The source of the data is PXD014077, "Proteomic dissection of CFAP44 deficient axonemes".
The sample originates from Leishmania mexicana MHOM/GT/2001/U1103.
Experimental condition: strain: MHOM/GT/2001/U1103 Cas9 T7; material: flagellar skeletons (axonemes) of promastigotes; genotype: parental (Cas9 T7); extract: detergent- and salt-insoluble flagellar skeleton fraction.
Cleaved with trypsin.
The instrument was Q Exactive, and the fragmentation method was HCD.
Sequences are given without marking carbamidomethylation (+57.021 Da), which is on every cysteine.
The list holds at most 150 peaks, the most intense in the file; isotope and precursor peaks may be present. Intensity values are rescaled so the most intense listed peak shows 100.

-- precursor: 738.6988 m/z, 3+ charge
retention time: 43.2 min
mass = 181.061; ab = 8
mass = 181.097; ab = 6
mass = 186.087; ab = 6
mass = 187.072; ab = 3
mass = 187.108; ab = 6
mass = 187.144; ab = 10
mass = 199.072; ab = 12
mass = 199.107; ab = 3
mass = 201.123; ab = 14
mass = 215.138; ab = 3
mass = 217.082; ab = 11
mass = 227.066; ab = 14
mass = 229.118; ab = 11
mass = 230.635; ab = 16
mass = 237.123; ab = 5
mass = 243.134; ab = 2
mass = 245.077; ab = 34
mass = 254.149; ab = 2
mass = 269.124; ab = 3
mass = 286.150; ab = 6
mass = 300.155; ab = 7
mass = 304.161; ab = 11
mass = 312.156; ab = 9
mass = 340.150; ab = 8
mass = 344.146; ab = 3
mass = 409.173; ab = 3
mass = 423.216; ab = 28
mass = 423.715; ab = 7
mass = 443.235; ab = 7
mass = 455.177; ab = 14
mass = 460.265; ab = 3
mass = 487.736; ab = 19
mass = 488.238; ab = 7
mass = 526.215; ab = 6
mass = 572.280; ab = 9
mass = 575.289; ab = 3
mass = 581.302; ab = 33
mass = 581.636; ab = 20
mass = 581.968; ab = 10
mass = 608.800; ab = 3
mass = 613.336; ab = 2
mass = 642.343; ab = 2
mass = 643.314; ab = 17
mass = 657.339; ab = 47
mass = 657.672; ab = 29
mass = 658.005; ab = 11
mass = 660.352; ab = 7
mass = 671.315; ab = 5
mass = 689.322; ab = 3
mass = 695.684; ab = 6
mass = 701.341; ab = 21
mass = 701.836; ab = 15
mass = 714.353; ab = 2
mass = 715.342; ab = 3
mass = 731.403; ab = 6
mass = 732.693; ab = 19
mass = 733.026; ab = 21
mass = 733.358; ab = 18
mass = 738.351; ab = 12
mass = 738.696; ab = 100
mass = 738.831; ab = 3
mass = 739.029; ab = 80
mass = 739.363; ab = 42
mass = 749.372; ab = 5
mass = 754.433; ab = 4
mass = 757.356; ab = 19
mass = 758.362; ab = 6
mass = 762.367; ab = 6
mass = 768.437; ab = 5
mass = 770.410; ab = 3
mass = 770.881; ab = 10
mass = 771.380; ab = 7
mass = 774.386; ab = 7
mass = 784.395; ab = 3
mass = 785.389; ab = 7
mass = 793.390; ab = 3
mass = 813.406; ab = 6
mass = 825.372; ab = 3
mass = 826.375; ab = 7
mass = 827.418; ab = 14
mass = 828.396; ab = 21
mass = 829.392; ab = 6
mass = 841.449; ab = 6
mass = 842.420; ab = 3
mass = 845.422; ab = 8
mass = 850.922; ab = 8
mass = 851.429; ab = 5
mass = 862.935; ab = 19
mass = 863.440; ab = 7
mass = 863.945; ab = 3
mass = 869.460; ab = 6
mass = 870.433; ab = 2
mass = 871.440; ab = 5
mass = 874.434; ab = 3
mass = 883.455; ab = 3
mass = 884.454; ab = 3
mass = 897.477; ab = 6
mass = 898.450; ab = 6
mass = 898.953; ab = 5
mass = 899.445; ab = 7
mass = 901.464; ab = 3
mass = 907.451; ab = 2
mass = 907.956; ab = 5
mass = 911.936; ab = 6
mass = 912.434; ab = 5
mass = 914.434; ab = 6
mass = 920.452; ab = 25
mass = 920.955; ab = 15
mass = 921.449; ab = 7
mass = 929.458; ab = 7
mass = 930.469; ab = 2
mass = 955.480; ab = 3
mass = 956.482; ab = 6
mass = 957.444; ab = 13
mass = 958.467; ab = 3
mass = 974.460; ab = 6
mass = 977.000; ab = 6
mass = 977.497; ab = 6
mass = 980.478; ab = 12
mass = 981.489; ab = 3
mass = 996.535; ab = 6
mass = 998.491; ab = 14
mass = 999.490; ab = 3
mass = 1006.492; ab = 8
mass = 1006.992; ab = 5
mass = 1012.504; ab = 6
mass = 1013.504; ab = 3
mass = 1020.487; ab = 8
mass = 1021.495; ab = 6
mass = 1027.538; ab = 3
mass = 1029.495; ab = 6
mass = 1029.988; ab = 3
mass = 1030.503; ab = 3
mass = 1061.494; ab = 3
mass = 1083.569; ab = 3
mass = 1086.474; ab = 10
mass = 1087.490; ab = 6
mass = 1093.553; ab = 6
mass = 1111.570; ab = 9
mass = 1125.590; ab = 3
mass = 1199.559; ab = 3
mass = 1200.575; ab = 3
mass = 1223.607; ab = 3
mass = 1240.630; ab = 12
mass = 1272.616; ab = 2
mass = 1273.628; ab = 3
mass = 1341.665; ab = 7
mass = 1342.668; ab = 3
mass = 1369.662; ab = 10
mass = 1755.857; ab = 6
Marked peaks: 738.70 precursor+++, 739.03 precursor+++ M+1, 657.34 y17+++, 739.36 precursor+++ M+2, 245.08 b2, 657.67 y17+++ M+1, 423.22 y7++, 920.45 y16-NH3++, 733.03 precursor-H2O+++ M+1, 828.40 y7-NH3, 701.34 y12++, 487.74 y8++, 732.69 precursor-H2O+++, 757.36 y6-NH3, 862.94 y15-NH3++, 733.36 precursor-H2O+++ M+2, 643.31 y5-NH3, 230.64 y3++, 920.96 y16-NH3++ M+1, 227.07 b2-H2O, 998.49 b9, 455.18 b4-H2O, 201.12 internal DI-CO, 827.42 y7-H2O, 957.44 y8-NH3, 1240.63 b11, 980.48 b9-H2O, 217.08 a2, 304.16 y2, 658.01 y17+++ M+2, 229.12 internal DI, 1086.47 y9-NH3, 1369.66 b12, 770.88 y13-NH3++, 572.28 y4-NH3, 1111.57 b10, 1020.49 b18++, 845.42 y7, 340.15 b3-H2O, 443.24 y3-NH3, 488.24 y8++ M+1, 423.72 y7++ M+1, 863.44 y15-NH3++ M+1, 300.16 internal IDA, 1341.67 a12, 771.38 y13-NH3++ M+1, 774.39 y6, 921.45 y16-NH3++ M+2, 695.68 y18+++, 974.46 y8, 186.09 internal GQ, 286.15 y2-H2O, 813.41 b7, 758.36 y6-NH3 M+1, 526.22 b5-H2O, 977.00 y17-NH3++, 829.39 y7-NH3 M+1, 977.50 y17-NH3++ M+1, 215.14 internal LE-CO, 981.49 b9-H2O M+1, 999.49 b9 M+1, 863.95 y15-NH3++ M+2, 608.80 y10++, 344.15 internal DID, 1199.56 y10-NH3, 187.07 internal DA, 1342.67 a12 M+1, 460.27 y3, 243.13 internal LE, 870.43 b8
Sequence: EDIDALRGQLEEANAERER - 0.99
PTMs: none | Neutral mass: 2213.075 Da